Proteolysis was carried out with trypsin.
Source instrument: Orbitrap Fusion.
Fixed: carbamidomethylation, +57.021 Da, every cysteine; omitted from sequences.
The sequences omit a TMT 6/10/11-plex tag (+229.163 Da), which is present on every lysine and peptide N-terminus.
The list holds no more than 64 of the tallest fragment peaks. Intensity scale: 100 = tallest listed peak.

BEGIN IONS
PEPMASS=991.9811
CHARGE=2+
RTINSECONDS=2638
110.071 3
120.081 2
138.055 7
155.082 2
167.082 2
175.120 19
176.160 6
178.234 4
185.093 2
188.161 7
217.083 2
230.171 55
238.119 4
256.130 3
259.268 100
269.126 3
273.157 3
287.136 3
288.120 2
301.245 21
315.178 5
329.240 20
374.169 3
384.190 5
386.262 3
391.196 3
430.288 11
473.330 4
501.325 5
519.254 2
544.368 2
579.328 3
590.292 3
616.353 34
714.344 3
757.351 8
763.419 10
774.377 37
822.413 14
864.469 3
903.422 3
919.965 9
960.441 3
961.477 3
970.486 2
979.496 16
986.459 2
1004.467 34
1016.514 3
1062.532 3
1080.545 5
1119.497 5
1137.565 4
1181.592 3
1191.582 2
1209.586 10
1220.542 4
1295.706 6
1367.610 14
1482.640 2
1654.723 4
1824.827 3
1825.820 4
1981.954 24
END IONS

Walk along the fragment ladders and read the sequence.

The precursor is at m/z 991.9811, its charge is 2+, and its neutral mass is 1981.948 Da.

y series, read from the C-terminus, starting from water plus a proton (19.018):
y1 175.120: +156.102 = R
y3 391.196: +216.076 = a gap (could be D + T, or E + S, in either order)
y4 519.254: +128.058 = Q
y5 590.292: +71.038 = A
y7 774.377: +184.085 = a gap (could be P + S, in either order)
y8 903.422: +129.045 = E
y9 1004.467: +101.045 = T
y10 1119.497: +115.030 = D
y11 1220.542: +101.045 = T
y12 1367.610: +147.068 = F
y13 1482.640: +115.030 = D
y15 1654.723: +172.083 = a gap (could be A + T, in either order)
Delta mass, final y ion to intact peptide (MH+): 328.23 = V with the terminal +229.16

b ions: N-terminus first, starting mass one proton (1.007):
b1 329.240: +328.233 = V with the terminal +229.16
b2 430.288: +101.048 = T
b3 501.325: +71.037 = A
b4 616.353: +115.028 = D
b5 763.419: +147.066 = F
b6 864.469: +101.050 = T
b7 979.496: +115.027 = D
b8 1080.545: +101.049 = T
b9 1209.586: +129.041 = E

These singly charged ions give only part of the sequence: VTADFTDTE<184.085>AQ<216.076>R.

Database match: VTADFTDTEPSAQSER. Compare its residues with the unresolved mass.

- PS: calculated 184.085, observed 184.085
- SE: calculated 216.075, observed 216.076
The whole peptide comes to 1981.943 Da, against 1981.948 measured.

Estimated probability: 0.99
What each peak is:
m/z 120.081: imm F
m/z 167.082: int. PS-H2O
m/z 175.120: y1
m/z 185.093: int. PS
m/z 217.083: int. TD
m/z 230.171: cleaved tag
m/z 238.119: int. PSA-H2O
m/z 256.130: int. PSA
m/z 287.136: y2-NH3
m/z 288.120: int. TAD
m/z 301.245: a1
m/z 329.240: b1
m/z 374.169: y3-NH3
m/z 384.190: int. PSAQ
m/z 391.196: y3
m/z 430.288: b2
m/z 473.330: a3
m/z 501.325: b3
m/z 519.254: y4
m/z 590.292: y5
m/z 616.353: b4
m/z 757.351: y7-NH3
m/z 763.419: b5
m/z 774.377: y7
m/z 864.469: b6
m/z 903.422: y8
m/z 979.496: b7
m/z 986.459: y9-H2O
m/z 1004.467: y9
m/z 1062.532: b8-H2O
m/z 1080.545: b8
m/z 1119.497: y10
m/z 1181.592: a9
m/z 1191.582: b9-H2O
m/z 1209.586: b9
m/z 1220.542: y11
m/z 1367.610: y12
m/z 1482.640: y13
m/z 1654.723: y15